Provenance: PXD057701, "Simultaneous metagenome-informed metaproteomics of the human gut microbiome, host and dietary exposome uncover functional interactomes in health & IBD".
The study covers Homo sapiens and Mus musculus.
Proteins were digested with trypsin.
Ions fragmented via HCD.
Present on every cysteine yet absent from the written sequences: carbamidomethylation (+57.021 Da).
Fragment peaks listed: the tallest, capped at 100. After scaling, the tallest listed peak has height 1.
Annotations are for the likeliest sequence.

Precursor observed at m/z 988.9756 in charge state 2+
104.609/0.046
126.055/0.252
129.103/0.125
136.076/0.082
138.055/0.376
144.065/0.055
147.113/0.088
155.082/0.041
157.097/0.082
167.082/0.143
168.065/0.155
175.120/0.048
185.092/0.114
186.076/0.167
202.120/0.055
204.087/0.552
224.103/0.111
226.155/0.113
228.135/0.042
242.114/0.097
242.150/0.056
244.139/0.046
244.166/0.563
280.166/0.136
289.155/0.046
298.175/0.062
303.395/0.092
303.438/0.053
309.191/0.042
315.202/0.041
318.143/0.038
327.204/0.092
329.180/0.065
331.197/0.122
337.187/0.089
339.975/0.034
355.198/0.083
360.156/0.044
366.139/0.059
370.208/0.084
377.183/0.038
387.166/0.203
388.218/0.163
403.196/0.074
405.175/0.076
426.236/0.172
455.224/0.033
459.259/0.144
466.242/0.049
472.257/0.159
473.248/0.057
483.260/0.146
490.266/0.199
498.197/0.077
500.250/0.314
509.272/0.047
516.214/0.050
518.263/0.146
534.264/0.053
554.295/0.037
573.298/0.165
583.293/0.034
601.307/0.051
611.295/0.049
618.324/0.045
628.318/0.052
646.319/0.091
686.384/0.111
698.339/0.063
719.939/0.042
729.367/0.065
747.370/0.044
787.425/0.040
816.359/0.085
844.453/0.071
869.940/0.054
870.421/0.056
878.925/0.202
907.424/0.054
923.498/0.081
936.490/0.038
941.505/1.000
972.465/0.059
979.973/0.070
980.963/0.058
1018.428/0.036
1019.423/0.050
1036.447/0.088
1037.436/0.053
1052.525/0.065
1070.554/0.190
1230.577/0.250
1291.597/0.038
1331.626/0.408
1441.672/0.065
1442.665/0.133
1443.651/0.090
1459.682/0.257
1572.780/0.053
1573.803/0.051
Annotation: 147.11 -> y1 +K, 244.17 -> y2 +P, 331.20 -> y3 +S, 388.22 -> y4 +G, 459.26 -> y5 +A, 573.30 -> y6 +N, 686.38 -> y7 +L, 787.43 -> y8 +T, 844.45 -> y9 +G, 941.51 -> y10 +P, 1070.55 -> y11 +E, 1230.58 -> y12 +C, 1331.63 -> y13 +T, 1459.68 -> y14 +Q, 1572.78 -> y15 +L, 878.93 -> y17^2 +PS, 907.42 -> y18^2 +G, 318.14 -> b3 +YGP, 405.18 -> b4 +S, 518.26 -> b5 +L, 646.32 -> b6 +Q, 747.37 -> b7 +T, 1036.45 -> b9 +CE, 129.10 -> y1-H2O, 226.16 -> y2-H2O, 370.21 -> y4-H2O, 923.50 -> y10-H2O, 1052.53 -> y11-H2O, 1441.67 -> y14-H2O, 1442.67 -> y14-NH3, 869.94 -> y17-H2O^2, 870.42 -> y17-NH3^2, 387.17 -> b4-H2O, 500.25 -> b5-H2O, 628.32 -> b6-H2O, 729.37 -> b7-H2O, 1018.43 -> b9-H2O, 1019.42 -> b9-NH3, 377.18 -> a4, 490.27 -> a5, 618.32 -> a6, 979.97 -> precursor-H2O^2, 155.08 -> internal GP, 157.10 -> internal PS-CO, 167.08 -> internal PS-H2O, 185.09 -> internal PS, 224.10 -> internal GPS-H2O, 228.14 -> internal LN, 242.11 -> internal GPS, 242.15 -> internal LQ, 280.17 -> internal PSL-H2O, 298.18 -> internal PSL, 329.18 -> internal SLQ, 355.20 -> internal GPSL, 426.24 -> internal PSLQ, 554.30 -> internal PGTLNA, 136.08 -> imm(Y)
Peptide: YGPSLQTCEPGTLNAGSPK, probability 99%
Modifications: only the fixed ones
Calculated mass: 1975.9309 Da
Share of listed intensity explained: 66%
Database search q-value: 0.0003
Protein match: Adhesion G-protein coupled receptor G7 (Adgrg7, Q8BM96)
Observed mass: 1975.937 Da
Residues whose order the peaks leave open: none